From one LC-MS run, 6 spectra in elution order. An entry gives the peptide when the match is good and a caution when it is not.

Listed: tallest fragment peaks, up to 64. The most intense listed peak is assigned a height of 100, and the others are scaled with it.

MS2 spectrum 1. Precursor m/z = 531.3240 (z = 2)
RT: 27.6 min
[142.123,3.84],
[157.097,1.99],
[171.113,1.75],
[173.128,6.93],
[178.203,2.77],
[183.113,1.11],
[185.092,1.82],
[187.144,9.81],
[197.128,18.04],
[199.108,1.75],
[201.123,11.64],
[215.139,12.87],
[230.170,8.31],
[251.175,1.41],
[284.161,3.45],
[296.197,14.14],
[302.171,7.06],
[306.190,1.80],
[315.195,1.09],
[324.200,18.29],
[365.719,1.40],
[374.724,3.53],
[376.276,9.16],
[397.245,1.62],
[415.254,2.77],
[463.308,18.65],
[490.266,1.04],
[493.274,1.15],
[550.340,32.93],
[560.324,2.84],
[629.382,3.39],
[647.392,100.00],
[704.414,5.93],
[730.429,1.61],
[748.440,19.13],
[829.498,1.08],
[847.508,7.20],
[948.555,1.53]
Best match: ITVTPSSK[+229.1629]
P(correct): 0.99
Bond coverage: 7 of 7
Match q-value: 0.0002
From protein: BOS complex subunit NOMO1 (Nomo1, Q6GQT9)
Observed mass: 1060.633 Da
Fragment ions: internal PS-CO (157.10), internal TP-CO (171.11), internal TV-CO (173.13), internal TV-H2O (183.11), internal PS (185.09), a2 (187.14), b2-H2O (197.13), internal TP (199.11), internal TV (201.12), b2 (215.14), whole tag (230.17), internal TVT-H2O (284.16), b3-H2O (296.20), internal TVT (302.17), y4-H2O++ (315.20), y4++ (324.20), y5-H2O++ (365.72), y5++ (374.72), y1 (376.28), b4-H2O (397.25), b4 (415.25), y2 (463.31), y3 (550.34), y4-H2O (629.38), y4 (647.39), y5-H2O (730.43), y5 (748.44), y6-H2O (829.50), y6 (847.51), y7 (948.56)

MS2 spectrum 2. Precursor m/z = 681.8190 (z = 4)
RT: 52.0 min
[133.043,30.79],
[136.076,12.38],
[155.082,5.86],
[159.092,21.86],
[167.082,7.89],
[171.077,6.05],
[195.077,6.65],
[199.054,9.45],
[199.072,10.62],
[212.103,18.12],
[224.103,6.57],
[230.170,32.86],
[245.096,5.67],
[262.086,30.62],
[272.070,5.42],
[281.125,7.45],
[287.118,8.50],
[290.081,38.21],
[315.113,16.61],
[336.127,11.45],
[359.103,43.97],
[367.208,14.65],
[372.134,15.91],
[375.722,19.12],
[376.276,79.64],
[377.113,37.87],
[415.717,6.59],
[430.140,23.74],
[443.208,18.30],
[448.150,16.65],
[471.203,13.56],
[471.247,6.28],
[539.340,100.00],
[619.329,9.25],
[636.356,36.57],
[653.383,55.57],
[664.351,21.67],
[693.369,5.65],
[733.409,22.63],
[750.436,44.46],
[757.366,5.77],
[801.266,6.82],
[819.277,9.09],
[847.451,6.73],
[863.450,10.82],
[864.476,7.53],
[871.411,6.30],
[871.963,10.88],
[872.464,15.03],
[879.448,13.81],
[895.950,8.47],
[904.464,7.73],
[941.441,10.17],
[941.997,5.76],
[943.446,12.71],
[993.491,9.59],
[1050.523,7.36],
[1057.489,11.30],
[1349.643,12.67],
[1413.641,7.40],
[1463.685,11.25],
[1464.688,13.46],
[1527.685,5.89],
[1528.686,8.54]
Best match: C[+57.0215]ESAPGC[+57.0215]GVWQRPM[+15.9949]IDNPNYK[+229.1629]
P(correct): 0.80
Observed mass: 2723.247 Da
Fragment ions: a1 (133.04), imm(Y) (136.08), internal PG (155.08), imm(W) (159.09), internal NP (212.10), whole tag (230.17), internal PM[+15.9949] (245.10), a2 (262.09), b2-H2O (272.07), b2 (290.08), internal PGC[+57.0215] (315.11), b3-H2O (359.10), y4-NH3++ (367.21), internal PGC[+57.0215]G (372.13), y4++ (375.72), y1 (376.28), b3 (377.11), b4-H2O (430.14), b4 (448.15), internal PGC[+57.0215]GV (471.20), internal WQR (471.25), y2 (539.34), y3-NH3 (636.36), y3 (653.38), y4-NH3 (733.41), y4 (750.44), b8-H2O (801.27), b8 (819.28), y5-NH3 (847.45), y5 (864.48)

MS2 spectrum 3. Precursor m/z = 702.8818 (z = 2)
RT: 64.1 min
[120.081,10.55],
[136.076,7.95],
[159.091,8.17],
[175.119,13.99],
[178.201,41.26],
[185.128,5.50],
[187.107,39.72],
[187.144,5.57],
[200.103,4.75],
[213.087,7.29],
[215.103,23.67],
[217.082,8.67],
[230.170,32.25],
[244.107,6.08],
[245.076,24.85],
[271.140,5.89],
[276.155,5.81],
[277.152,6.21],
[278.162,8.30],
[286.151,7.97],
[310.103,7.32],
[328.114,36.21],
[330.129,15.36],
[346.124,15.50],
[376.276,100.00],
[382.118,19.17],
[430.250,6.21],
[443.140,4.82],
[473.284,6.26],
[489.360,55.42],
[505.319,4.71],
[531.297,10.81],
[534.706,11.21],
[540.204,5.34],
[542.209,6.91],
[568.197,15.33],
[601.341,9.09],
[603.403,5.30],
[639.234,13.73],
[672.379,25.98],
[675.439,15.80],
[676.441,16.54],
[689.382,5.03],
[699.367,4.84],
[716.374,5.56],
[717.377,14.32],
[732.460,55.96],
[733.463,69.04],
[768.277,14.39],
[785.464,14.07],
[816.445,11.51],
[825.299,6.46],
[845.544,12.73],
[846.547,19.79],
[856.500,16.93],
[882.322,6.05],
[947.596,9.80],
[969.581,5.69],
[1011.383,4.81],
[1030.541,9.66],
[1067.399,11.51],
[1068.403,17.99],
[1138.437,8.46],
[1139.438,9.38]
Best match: DVDETIGWIK[+229.1629]
P(correct): 0.99
Bond coverage: 7 of 9
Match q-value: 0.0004
From protein: Spectrin alpha chain, non-erythrocytic 1 (Sptan1, P16546)
Observed mass: 1403.749 Da
Fragment ions: imm(W) (159.09), a2 (187.11), b2 (215.10), whole tag (230.17), internal DET-H2O (328.11), b3 (330.13), internal DET (346.12), y1 (376.28), y2 (489.36), b5-H2O (542.21), y3 (675.44), y4 (732.46), y5 (845.54)

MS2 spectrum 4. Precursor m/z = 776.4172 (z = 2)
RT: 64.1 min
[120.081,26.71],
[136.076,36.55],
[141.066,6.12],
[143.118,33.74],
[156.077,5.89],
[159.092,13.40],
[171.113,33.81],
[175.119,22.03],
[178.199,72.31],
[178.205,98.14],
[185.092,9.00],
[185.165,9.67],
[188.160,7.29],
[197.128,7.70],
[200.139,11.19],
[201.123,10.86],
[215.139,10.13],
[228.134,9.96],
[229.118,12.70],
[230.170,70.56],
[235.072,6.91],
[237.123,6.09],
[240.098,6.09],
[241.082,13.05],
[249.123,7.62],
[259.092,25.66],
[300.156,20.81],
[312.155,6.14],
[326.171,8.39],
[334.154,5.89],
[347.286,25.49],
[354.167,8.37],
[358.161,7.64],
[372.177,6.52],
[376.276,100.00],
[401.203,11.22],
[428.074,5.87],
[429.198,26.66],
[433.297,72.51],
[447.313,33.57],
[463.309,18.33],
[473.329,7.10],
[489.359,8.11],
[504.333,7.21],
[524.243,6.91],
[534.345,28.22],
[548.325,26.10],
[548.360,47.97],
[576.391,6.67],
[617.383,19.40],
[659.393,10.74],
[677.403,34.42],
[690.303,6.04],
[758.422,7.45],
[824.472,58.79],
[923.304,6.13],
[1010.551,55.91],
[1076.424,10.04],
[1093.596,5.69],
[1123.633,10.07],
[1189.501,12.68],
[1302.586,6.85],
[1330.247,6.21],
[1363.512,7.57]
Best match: AVEEIWFETAK[+229.1629]
P(correct): 0.99
Bond coverage: 9 of 10
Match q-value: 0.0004
From protein: Hydroxylysine kinase (Hykk, Q5U5V2)
Observed mass: 1550.820 Da
Fragment ions: imm(F) (120.08), a2 (143.12), imm(W) (159.09), b2 (171.11), whole tag (230.17), b3 (300.16), internal EEI-H2O (354.17), internal VEE (358.16), internal EEI (372.18), y1 (376.28), a4 (401.20), b4 (429.20), y2 (447.31), y3 (548.36), y4-H2O (659.39), y4 (677.40), y5 (824.47), y6 (1010.55), y7 (1123.63)

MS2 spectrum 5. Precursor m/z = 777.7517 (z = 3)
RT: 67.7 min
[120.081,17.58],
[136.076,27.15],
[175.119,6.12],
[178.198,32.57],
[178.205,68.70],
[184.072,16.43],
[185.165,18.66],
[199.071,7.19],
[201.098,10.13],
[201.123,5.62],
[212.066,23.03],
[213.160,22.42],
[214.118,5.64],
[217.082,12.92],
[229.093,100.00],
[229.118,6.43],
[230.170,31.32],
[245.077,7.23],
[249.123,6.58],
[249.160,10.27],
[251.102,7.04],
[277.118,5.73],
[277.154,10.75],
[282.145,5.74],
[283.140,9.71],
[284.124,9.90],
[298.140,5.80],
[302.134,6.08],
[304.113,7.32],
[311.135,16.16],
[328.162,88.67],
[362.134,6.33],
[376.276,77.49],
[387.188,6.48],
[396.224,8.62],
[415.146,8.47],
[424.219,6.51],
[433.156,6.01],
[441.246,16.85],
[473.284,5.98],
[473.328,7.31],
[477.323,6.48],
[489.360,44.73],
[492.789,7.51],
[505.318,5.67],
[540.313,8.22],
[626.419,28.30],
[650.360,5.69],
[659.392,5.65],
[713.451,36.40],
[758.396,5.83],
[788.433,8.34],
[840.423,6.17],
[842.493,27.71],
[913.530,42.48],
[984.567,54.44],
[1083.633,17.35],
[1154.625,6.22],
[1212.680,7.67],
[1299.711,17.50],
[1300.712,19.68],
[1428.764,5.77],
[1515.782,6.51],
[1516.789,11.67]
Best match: NNVLVLYSESEVAAESHLK[+229.1629]
P(correct): 0.99
Bond coverage: 16 of 18
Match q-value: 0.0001
From protein: Protein disulfide-isomerase A5 (Pdia5, Q921X9)
Observed mass: 2330.233 Da
Fragment ions: imm(Y) (136.08), internal VL-CO (185.17), internal SE-H2O (199.07), a2 (201.10), internal EV-CO (201.12), b2-NH3 (212.07), internal VL (213.16), internal NV (214.12), internal SE (217.08), b2 (229.09), internal EV (229.12), whole tag (230.17), internal LY-CO (249.16), internal YS (251.10), internal LY (277.15), internal SES (304.11), b3-NH3 (311.14), b3 (328.16), y1 (376.28), internal SEVA (387.19), b4-NH3 (424.22), internal SESE (433.16), b4 (441.25), y2 (489.36), y7++ (492.79), b5 (540.31), y3 (626.42), y10++ (650.36), y4 (713.45), y12++ (758.40), y5 (842.49), y6 (913.53), y7 (984.57), y8 (1083.63), y9 (1212.68), y10 (1299.71), y10 isotope (1300.71), y11 (1428.76), y12 (1515.78), y12 isotope (1516.79)

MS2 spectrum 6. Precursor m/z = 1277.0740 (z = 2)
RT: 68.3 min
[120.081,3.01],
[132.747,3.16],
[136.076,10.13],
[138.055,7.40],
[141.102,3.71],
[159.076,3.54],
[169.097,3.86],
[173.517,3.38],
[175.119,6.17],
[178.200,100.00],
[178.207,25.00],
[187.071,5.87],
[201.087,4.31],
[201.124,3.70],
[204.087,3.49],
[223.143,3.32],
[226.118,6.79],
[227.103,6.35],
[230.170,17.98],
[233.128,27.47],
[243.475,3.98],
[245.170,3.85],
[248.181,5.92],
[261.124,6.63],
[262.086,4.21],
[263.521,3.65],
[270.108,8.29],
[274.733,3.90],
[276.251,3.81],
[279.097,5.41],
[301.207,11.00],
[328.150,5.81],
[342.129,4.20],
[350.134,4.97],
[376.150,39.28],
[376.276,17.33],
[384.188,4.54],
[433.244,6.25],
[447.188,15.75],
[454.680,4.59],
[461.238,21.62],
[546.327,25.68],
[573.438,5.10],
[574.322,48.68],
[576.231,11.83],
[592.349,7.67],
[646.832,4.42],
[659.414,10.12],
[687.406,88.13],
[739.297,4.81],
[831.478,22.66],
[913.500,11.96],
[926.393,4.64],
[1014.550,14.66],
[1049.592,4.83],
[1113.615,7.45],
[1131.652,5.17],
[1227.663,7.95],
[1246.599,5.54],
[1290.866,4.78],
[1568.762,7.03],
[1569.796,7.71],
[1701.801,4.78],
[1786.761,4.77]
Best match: [+229.1629]-AC[+57.0215]LLPETVNM[+15.9949]EEYPYDAEY as its M+1 isotope
P(correct): 0.75
Observed mass: 2552.133 Da (M+1 peak)
Fragment ions: imm(Y) (136.08), whole tag (230.17), b1 (301.21), internal PET (328.15), internal YDA (350.13), internal PYD (376.15), a2 (433.24), internal PYDA (447.19), b2 (461.24), a3 (546.33), b3 (574.32), internal PYDAE (576.23), a4 (659.41), b4 (687.41), y6-H2O (739.30), b6 (913.50), b7 (1014.55), b8 (1113.62), b9 (1227.66)

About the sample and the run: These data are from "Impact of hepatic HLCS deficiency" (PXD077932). Source species: Mus musculus. Sample conditions: run type: fraction series; material: liver; genotype: Hlcs floxed; time: 24 h fasted; tmt mix: eGFP-injected control and iCre-injected Hlcs liver knockout; fraction: 18. The protease used was trypsin. The fragmentation method was HCD, and the measurements were made on Orbitrap Fusion Lumos.